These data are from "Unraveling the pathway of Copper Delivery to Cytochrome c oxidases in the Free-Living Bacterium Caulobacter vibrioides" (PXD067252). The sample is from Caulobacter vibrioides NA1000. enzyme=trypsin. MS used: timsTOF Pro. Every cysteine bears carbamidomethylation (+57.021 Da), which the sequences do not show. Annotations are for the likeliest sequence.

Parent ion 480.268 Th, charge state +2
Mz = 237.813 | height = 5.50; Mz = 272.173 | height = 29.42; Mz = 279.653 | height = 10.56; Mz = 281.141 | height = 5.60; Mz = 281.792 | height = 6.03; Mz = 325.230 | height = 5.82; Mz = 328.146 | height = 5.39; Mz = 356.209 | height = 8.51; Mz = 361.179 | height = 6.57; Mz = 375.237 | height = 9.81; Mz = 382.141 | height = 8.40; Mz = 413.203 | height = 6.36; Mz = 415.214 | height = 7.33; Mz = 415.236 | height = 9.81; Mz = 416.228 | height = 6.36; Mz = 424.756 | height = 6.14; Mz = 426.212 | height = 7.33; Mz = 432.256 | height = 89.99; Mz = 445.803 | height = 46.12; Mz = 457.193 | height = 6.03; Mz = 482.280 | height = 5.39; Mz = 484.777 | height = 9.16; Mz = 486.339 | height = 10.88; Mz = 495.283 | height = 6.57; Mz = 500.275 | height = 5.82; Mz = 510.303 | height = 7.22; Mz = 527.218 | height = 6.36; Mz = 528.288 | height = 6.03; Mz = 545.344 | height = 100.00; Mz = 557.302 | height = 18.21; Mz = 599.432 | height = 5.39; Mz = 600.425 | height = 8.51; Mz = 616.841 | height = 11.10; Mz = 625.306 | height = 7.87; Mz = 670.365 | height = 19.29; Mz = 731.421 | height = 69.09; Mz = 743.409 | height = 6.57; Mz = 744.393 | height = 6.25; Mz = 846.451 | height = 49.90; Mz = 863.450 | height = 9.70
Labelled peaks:
375.24 → y(3)
415.21 → y(7)-NH3^2+
415.24 → y(4)-NH3
432.26 → y(4)
528.29 → b(4)
545.34 → y(5)
731.42 → y(6)
846.45 → y(7)
Matches:
1) LDWIGSIR	firm, 99%
Theoretical neutral mass: 958.5236 Da
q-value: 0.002
Peptide ends: one end was not made by the enzyme